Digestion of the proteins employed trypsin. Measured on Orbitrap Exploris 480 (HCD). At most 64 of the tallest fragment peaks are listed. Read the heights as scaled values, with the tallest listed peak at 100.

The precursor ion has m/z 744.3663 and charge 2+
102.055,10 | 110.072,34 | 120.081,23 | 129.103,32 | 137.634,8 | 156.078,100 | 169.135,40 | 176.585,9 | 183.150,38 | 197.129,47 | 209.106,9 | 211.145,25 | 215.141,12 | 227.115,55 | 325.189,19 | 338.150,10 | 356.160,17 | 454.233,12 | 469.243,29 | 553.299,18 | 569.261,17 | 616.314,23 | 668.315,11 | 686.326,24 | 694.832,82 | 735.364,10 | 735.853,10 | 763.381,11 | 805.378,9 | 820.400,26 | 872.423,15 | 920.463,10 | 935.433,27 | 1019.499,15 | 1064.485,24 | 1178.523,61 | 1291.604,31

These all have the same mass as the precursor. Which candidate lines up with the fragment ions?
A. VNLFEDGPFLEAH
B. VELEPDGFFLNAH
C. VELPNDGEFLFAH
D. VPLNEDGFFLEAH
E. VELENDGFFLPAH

D, that is, VPLNEDGFFLEAH.

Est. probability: 0.99
What each peak is:
ion	m/z
Imm-E	102.055
Imm-H	110.072
Imm-F	120.081
y1	156.078
a2	169.135
PL-CO internal	183.150
b2	197.129
y2-H2O	209.106
PL internal	211.145
y2	227.115
PLN internal	325.189
y3-H2O	338.150
y3	356.160
PLNE internal	454.233
y4	469.243
b5	553.299
PLNED internal	569.261
y5	616.314
y12-NH3²⁺	686.326
y12²⁺	694.832
precursor-H2O²⁺	735.364
precursor-NH3²⁺	735.853
y6	763.381
y7	820.400
b8	872.423
y8	935.433
b9	1019.499
y9	1064.485
y10	1178.523
y11	1291.604